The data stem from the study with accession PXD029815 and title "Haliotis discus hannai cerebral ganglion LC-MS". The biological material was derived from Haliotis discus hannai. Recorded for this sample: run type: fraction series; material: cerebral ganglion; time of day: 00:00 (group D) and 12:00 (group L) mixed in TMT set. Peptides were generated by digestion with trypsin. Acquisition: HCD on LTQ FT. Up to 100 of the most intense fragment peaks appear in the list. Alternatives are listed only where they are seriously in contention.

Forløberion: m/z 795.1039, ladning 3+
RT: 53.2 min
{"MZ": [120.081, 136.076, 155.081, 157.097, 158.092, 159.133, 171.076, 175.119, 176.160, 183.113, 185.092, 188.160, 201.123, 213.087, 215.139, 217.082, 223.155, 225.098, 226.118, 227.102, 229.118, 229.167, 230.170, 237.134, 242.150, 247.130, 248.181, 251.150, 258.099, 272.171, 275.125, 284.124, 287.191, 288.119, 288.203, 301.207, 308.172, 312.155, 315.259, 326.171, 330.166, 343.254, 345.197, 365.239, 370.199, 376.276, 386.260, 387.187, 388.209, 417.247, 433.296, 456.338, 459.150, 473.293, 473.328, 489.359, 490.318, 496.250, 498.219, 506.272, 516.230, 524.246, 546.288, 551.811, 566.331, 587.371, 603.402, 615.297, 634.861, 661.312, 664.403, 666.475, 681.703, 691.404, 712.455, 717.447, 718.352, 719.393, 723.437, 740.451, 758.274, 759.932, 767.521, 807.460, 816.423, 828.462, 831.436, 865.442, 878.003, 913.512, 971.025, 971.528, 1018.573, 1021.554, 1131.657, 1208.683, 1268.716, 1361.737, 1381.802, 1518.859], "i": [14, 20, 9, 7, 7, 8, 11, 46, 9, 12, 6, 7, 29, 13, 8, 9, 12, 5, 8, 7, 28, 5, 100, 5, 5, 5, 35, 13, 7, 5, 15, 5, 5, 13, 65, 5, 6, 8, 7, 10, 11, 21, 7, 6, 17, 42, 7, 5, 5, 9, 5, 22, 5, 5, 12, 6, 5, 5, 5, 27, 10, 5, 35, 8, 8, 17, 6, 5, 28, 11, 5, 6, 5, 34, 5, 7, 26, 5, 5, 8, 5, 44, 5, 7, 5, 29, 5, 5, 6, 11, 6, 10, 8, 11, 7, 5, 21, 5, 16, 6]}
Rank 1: LDITDAVHHLHLK[TMT6plex]DEEIR
How sure: 0.99
Other candidates: none
Modified residues: a TMT 6/10/11-plex tag on K13 | Formula: C102[13C]4H172N29[15N]O32 | Monoisotopic mass: 2382.2858 Da | Matched intensity: 50% | Bond coverage: 16 of 17 | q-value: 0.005 | Source protein: Hemocyanin type 1 (A0A7R6RYX0) | Position in protein: 3276-3293 | Neutral mass: 2382.290 Da | Residues the ladder does not order: L1-D2
Fragment matches:
ion	m/z
y1-NH3	158.09
y1	175.12
a2	201.12
b2	229.12
intact tag	230.17
int(TDA)	288.12
y2	288.20
int(AVH)	308.17
int(DIT-H2O)	312.16
int(DIT)	330.17
int(TDAV)	387.19
int(HHL)	388.21
y3	417.25
y4	546.29
y7²⁺	566.33
y8²⁺	634.86
y5	661.31
y9²⁺	691.40
int(HLK[TMT6plex]D)	723.44
y10²⁺	759.93
y11²⁺	828.46
b8	865.44
y12²⁺	878.00
y13²⁺	913.51
y14²⁺	971.03
y14²⁺ M+1	971.53
y6	1018.57
y15²⁺	1021.55
y7	1131.66
y8	1268.72
y9	1381.80
y10	1518.86